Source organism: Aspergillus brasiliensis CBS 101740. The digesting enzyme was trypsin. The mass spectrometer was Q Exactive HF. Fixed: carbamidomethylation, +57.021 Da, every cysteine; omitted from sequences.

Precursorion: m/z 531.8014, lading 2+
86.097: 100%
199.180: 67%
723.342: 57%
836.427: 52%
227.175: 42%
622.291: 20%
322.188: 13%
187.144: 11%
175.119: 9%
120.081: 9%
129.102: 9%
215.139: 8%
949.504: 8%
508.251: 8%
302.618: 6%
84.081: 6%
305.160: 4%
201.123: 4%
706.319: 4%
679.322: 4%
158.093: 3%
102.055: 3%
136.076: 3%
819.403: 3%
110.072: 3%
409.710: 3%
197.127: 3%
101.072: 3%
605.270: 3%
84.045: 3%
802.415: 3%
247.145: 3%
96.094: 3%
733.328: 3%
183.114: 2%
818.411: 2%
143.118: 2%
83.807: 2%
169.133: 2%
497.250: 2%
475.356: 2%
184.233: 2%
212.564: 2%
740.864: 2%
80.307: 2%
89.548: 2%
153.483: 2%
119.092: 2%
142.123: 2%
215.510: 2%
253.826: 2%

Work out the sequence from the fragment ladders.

At charge 2+, a precursor m/z of 531.8014 gives a neutral mass of 1061.588 Da.

Reading from the C-terminal end, the y series starts at water plus a proton (19.018):
y1 175.119: +156.101 = R
y2 322.188: +147.069 = F
y? 508.251: +186.063 = a mass that would fit W, or A + D, or E + G
y? 622.291: +114.040 = N
y? 723.342: +101.051 = T
y? 836.427: +113.085 = L/I
y? 949.504: +113.077 = L/I
Whole peptide (MH+) minus the last y ion: 113.09 = L/I

These singly charged ions give only part of the sequence: LLLTN(186.063 Da)FR. Leu and Ile weigh the same, so both are written L.

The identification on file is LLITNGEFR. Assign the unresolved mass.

GE weighs 186.064, for the gap of 186.063.
Total: 1061.587 Da calculated, 1061.588 Da from the precursor.

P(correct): 0.99
Assigned peaks:
m/z 84.045: E-H2O immonium
m/z 86.097: L/I immonium
m/z 102.055: E immonium
m/z 120.081: F immonium
m/z 158.093: y(1)-NH3
m/z 175.119: y(1)
m/z 187.144: internal-IT-CO
m/z 197.127: internal-IT-H2O
m/z 199.180: a(2)
m/z 215.139: internal-IT
m/z 227.175: b(2)
m/z 305.160: y(2)-NH3
m/z 322.188: y(2)
m/z 409.710: y(7)-H2O 2+
m/z 508.251: y(4)
m/z 605.270: y(5)-NH3
m/z 622.291: y(5)
m/z 706.319: y(6)-NH3
m/z 723.342: y(6)
m/z 818.411: y(7)-H2O
m/z 819.403: y(7)-NH3
m/z 836.427: y(7)
m/z 949.504: y(8)